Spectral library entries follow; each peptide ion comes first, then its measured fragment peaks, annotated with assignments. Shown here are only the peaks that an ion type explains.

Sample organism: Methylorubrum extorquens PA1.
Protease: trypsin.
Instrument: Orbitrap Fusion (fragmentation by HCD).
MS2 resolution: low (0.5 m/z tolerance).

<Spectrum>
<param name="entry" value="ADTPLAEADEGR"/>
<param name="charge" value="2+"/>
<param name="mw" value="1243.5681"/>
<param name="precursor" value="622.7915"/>
<m_z>187.09 232.10 288.05 361.23 476.18 479.22 520.88 529.83 547.28 548.36 676.44 677.36 747.33 748.26 860.52 861.58 957.47 958.58</m_z>
<i>7 13 12 25 7 77 40 43 32 11 41 6 100 19 19 10 44 13</i>
<ion>"b2" "y2" "b3" "y3" "y4" "y9^2" "y10-H2O^2" "y10^2" "y5" "y5 isotope" "y6" "y6 isotope" "y7" "y7 isotope" "y8" "y8 isotope" "y9" "y9 isotope"</ion>
</Spectrum>
Match probability: 99%

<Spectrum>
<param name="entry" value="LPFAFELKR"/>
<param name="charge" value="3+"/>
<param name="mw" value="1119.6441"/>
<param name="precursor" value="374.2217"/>
<m_z>120.15 157.12 175.08 183.06 208.88 211.25 215.29 273.38 286.11 303.25 336.73 346.90 357.99 382.28 416.27 417.33 455.64 504.58 545.26 692.55 693.46 763.57 764.51 910.61</m_z>
<i>100 5 48 6 26 5 6 6 27 27 39 54 33 36 45 12 31 25 27 89 27 80 46 18</i>
<ion>"Imm-F" "y1-H2O" "y1" "a2" "y3^2" "b2" "b4^2" "y4^2" "y2-NH3" "y2" "y8^3" "y5^2" "b3" "y6^2" "y3" "y3 isotope" "y7^2" "y8^2" "y4" "y5" "y5 isotope" "y6" "y6 isotope" "y7"</ion>
</Spectrum>
Match probability: 99%